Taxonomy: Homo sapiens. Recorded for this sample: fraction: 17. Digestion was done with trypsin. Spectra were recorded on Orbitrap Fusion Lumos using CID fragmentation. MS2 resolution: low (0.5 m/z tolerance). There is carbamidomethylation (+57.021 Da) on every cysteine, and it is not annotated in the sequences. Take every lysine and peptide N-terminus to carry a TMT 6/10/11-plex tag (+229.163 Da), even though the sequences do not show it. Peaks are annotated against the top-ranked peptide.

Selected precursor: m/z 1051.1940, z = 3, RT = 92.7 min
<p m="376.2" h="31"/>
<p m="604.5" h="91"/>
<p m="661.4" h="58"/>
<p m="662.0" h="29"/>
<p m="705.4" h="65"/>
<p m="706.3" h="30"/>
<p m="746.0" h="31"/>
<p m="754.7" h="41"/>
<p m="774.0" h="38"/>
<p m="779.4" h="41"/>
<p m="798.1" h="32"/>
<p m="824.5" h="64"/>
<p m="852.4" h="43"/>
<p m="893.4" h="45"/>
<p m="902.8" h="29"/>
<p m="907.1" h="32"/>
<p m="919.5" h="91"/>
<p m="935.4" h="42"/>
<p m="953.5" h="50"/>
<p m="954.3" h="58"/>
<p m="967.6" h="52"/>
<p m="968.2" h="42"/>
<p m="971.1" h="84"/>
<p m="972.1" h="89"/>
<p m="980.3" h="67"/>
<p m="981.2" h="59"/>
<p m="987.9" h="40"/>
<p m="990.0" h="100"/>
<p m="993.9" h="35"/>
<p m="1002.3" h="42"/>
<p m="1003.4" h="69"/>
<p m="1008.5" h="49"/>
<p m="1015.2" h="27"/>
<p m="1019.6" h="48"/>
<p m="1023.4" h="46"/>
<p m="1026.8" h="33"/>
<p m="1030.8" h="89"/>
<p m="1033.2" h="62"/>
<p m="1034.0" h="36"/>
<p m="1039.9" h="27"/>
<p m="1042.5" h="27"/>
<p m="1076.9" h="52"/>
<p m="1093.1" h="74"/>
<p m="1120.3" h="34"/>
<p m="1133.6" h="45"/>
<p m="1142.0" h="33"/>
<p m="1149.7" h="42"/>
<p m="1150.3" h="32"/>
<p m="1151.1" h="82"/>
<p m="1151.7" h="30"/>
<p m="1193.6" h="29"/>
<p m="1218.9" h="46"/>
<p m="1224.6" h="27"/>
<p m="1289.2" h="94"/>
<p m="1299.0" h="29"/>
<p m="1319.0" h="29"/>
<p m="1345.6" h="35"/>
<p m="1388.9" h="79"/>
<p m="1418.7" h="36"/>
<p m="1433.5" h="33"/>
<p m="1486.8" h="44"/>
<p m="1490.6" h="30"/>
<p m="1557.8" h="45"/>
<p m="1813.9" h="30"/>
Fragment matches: y1 +K 376.2 | y4 +EEA 705.4 | y5 +F 852.4 | y6 +D 967.6 | y10 1486.8 | y11 +A 1557.8 | y11(2+) 779.4 | y16(2+) 1030.8 | b6(2+) 604.5 | b7(2+) +N 661.4 | b9(2+) +VS 754.7 | b10(2+) +S 798.1 | b12(2+) +AF 907.1 | b15(2+) +EQD 1093.1 | b16(2+) +D 1151.1 | b17(2+) +F 1224.6 | b20(2+) +EEA 1388.9 | y8-17 1193.6 | y14-17 1813.9 | y4 M+1 706.3
Peptide call: QKEFTDNVSSAFEQDDFEEAK, 0.99
Matched intensity: 33%; Bonds covered: 11 of 20; Observed mass: 3150.560 Da; Residues whose order the peaks leave open: Q1-T5, V8-S9, E13-D15, E18-A20